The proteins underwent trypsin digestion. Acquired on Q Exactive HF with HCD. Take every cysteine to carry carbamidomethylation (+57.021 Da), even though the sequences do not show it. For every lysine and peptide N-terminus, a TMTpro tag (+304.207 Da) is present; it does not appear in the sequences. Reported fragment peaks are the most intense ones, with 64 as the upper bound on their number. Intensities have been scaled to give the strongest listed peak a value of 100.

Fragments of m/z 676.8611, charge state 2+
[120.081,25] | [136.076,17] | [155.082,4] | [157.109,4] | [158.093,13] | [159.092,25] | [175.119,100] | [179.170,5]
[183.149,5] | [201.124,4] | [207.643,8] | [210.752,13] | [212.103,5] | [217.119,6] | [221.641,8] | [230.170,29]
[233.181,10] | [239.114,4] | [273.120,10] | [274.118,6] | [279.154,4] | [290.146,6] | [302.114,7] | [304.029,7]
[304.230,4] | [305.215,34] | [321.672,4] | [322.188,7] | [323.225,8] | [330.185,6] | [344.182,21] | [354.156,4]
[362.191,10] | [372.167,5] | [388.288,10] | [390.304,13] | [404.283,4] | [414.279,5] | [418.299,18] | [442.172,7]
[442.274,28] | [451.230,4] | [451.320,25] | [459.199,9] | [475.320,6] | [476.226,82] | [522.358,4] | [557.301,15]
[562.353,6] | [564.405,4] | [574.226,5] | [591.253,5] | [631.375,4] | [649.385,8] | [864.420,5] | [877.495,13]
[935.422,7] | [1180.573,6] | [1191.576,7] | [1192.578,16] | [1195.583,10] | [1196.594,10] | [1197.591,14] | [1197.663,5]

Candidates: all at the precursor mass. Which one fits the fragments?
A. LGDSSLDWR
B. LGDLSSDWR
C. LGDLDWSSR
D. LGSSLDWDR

It's D: LGSSLDWDR.

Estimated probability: 99%
Fragment ions:
* 175.12 = y1
* 476.23 = y3
* 305.22 = intact tag
* 159.09 = immonium W
* 418.30 = b1
* 390.30 = a1
* 877.50 = b6
* 158.09 = y1-NH3
* 273.12 = y2-NH3
* 459.20 = y3-NH3
* 649.39 = b4
* 302.11 = internal DW
* 935.42 = y8
* 562.35 = b3
* 274.12 = internal DW-CO
* 475.32 = b2
* 290.15 = y2
* 591.25 = y4
* 574.23 = y4-NH3
* 631.38 = b4-H2O
* 157.11 = y1-H2O
* 201.12 = internal SL